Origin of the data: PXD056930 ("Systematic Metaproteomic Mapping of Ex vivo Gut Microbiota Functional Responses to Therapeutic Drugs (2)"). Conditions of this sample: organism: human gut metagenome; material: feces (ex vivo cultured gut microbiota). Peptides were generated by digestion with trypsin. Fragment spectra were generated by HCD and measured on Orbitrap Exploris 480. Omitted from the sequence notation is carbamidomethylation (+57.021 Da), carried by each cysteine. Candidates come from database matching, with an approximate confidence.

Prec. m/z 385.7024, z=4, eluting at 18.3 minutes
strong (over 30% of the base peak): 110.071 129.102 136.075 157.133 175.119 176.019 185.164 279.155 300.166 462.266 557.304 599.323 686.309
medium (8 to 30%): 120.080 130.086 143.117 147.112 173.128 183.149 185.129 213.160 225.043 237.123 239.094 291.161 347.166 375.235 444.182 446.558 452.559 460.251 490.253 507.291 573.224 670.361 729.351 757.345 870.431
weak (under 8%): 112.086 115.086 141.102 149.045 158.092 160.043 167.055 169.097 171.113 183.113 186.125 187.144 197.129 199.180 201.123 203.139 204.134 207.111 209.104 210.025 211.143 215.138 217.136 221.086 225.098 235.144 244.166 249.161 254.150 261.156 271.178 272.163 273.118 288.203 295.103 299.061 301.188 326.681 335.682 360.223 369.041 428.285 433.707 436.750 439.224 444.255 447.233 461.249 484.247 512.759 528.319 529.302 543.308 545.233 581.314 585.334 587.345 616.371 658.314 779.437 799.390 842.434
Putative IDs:
#1 ALGRDDELAHSSIR - 99%
Chemical formula: C63H106N22O23 | Intensity explained: 47% | Cleavages seen: 9 of 13 | Order taken from the database: G3-E7
Peak identities:
110.07,H immonium
157.13,a2
462.27,y4
175.12,y1
300.17,y5++
599.32,y5
452.56,y12+++
757.35,b7
670.36,y6
185.13,b2
490.25,y13+++
870.43,b8
729.35,a7
375.24,y3
143.12,internal-LG-CO
173.13,internal-SI-CO
444.18,internal-GRDD
291.16,y5-H2O++
335.68,y6++
158.09,y1-NH3
209.10,internal-AH
201.12,internal-SI
842.43,a8
112.09,R-NH3 immonium
271.18,y2-NH3
581.31,y5-H2O
225.10,internal-HS
171.11,internal-LG
183.11,internal-SI-H2O
288.20,y2
326.68,y6-H2O++
444.26,y4-H2O